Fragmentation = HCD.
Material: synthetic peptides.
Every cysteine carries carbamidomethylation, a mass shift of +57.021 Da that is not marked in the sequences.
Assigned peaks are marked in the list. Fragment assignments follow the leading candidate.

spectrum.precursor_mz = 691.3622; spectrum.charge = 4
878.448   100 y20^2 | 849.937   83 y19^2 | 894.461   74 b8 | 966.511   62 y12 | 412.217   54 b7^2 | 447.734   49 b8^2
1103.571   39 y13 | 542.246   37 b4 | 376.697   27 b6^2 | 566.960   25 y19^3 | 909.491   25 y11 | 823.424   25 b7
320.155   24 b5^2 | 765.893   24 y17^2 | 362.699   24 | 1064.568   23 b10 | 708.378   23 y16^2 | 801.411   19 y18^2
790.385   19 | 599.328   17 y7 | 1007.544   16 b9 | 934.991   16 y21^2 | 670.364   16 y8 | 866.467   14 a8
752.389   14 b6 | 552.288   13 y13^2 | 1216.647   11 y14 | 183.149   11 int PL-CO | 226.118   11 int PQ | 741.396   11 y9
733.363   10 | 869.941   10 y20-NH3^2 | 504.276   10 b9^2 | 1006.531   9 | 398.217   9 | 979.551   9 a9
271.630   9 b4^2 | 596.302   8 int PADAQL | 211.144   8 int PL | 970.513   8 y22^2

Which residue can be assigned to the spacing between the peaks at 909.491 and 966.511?
Peak-to-peak difference 57.020; matches glycine (G), residue mass 57.021.

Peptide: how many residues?
The peptide has 29 residues.

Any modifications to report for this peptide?
Negative.

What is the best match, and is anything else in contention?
{"CRPQPLAALGPADAQLHGPAAAGGGVGPR": 0.99}